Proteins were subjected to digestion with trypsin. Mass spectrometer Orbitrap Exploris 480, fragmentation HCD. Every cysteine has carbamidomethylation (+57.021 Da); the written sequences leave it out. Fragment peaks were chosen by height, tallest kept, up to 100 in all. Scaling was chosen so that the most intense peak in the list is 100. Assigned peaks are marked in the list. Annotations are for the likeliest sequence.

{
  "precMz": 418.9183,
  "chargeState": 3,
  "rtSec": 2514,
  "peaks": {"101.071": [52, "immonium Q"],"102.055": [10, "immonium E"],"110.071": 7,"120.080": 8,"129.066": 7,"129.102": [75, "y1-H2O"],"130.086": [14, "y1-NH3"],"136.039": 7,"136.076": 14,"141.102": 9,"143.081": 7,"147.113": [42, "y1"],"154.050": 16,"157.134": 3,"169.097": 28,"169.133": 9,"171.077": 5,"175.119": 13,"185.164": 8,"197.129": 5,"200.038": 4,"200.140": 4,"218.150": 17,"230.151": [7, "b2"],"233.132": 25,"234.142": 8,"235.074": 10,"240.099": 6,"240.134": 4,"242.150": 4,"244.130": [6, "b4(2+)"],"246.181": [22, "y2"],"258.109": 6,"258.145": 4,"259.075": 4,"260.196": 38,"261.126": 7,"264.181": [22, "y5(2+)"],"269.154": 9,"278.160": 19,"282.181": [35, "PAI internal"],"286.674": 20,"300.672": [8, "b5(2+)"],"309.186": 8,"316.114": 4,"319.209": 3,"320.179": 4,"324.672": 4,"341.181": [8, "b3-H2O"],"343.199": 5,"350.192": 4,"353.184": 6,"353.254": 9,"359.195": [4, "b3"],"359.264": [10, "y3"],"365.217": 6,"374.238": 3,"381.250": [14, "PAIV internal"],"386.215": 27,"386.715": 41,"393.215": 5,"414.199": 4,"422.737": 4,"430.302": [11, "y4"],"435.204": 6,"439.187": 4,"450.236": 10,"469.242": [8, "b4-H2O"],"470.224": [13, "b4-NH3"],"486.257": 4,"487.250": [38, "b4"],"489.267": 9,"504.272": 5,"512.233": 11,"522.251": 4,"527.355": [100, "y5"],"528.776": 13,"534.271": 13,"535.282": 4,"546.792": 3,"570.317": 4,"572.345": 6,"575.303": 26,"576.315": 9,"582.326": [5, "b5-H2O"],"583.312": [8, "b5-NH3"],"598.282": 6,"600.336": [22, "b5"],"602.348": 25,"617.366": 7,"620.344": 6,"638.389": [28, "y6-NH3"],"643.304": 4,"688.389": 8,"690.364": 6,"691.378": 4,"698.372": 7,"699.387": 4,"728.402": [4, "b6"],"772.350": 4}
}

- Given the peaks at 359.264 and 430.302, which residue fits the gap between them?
  The gap amounts to 71.038; the matching residue is alanine (A) at residue mass 71.037.

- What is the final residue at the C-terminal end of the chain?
  K, that is, lysine.

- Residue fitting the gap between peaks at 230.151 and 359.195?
  Measured gap 129.044 versus residue mass 129.043: a match to glutamate (E).

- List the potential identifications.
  {"TKEQIQPAIVK": "confident"}
Apparently also in the isolation window: KSAYIGVVCQK (3+, m/z 418.23): y3 435.204, b4 450.236, y4 534.271, b6 620.344, y6 690.364